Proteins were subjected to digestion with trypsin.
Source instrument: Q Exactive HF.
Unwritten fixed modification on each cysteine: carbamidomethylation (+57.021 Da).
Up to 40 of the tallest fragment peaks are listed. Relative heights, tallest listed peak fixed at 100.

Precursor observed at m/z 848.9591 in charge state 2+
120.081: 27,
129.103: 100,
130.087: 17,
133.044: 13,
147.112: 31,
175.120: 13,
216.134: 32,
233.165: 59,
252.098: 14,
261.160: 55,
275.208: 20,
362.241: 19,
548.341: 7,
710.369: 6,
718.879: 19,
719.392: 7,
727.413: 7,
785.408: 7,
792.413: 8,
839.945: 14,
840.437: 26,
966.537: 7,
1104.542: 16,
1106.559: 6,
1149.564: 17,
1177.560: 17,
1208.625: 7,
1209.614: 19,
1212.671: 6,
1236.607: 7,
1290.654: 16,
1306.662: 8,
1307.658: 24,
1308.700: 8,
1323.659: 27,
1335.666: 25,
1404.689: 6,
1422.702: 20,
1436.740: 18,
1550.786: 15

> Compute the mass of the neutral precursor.
(m/z − 1.00728) × 2 = 1695.904 Da.

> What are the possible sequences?
LFINNEFRDSVSKK (confidence 0.99)

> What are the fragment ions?
immonium F = 120.081, y1-H2O = 129.103, y1-NH3 = 130.087, y1 = 147.112, int SK = 216.134, a2 = 233.165, b2 = 261.160, y2 = 275.208, y3 = 362.241, y5 = 548.341, y12-NH3²⁺ = 710.369, y12²⁺ = 718.879, y13²⁺ = 792.413, precursor-H2O²⁺ = 839.945, precursor-NH3²⁺ = 840.437, y8 = 966.537, b9 = 1149.564, y10 = 1209.614, b10 = 1236.607, y11 = 1323.659, b11 = 1335.666, b12-H2O = 1404.689, b12 = 1422.702, y12 = 1436.740, b13 = 1550.786